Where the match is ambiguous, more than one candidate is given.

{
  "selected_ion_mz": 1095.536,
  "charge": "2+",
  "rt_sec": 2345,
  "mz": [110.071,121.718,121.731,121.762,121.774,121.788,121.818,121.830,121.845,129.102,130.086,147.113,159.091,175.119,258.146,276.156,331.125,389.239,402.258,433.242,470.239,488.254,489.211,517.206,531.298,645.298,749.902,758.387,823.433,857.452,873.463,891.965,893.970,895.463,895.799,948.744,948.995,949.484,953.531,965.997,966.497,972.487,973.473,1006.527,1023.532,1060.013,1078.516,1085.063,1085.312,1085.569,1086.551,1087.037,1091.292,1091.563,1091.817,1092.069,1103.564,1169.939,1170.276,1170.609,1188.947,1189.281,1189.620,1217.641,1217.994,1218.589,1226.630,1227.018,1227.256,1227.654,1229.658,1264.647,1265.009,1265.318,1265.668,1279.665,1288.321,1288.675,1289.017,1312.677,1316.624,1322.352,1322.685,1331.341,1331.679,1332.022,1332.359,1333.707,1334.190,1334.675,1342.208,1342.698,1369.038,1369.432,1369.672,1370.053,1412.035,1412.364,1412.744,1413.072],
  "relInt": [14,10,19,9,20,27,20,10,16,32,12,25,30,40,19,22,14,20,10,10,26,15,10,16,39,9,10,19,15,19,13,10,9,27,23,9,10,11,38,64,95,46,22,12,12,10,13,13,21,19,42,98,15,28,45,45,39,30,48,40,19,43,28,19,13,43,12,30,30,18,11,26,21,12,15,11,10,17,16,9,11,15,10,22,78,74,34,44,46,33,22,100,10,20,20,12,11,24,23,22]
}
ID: SGDAWKLVDDVLAC[+71.0371]DEARR - favoured
Observed mass: 2189.057 Da
Labelled peaks:
- 175.119: y1
- 402.258: y3
- 531.298: y4
- 1103.564: y9
- 1218.589: y10
- 965.997: y16(2+)
- 331.125: b4
- 517.206: b5
- 645.298: b6
- 758.387: b7
- 857.452: b8
- 972.487: b9
- 1086.551: y9-NH3
- 489.211: a5
- 159.091: immonium W
- 966.497: y16(2+) M+1

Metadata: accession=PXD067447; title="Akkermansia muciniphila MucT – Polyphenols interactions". The sample is from Akkermansia muciniphila ATCC BAA-835. Protein digestion was performed with trypsin. Peptides were fragmented with HCD and the spectra were recorded on Orbitrap Exploris 480.